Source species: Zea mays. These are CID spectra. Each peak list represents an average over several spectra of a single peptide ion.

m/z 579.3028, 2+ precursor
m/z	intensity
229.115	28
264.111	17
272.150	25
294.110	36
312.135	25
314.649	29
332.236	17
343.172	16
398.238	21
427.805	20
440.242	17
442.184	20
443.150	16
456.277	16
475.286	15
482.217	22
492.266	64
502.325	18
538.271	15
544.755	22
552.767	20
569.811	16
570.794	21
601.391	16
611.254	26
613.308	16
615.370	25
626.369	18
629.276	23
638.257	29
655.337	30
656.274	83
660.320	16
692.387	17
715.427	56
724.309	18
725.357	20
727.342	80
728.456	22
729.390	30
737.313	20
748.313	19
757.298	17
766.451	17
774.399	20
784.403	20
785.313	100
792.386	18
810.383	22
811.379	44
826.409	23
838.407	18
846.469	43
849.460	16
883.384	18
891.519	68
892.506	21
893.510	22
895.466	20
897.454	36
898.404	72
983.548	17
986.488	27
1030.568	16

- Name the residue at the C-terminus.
  Lysine (K).

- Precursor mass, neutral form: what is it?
  1156.591 Da, where the mass equals 2 times (m/z − 1.00728).

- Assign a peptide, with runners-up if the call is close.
  1. SSHMNVELLK, probability 99%

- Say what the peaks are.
  502.325: y4 | 601.391: y5 | 715.427: y6 | 846.469: y7 | 983.548: y8 | 492.266: y8++ | 312.135: b3 | 656.274: b6 | 785.313: b7 | 898.404: b8 | 294.110: b3-H2O | 638.257: b6-H2O | 570.794: precursor-NH3++ | 482.217: internal-HMNV

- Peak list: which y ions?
  y4, y5, y6, y7 and y8.

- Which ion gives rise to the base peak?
  The identity of the m/z 785.313 peak is b7: the first 7 residues (SSHMNVE), charge 1+.

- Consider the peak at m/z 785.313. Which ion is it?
  The peak at m/z 785.313 is b7: the first 7 residues (SSHMNVE), charge 1+.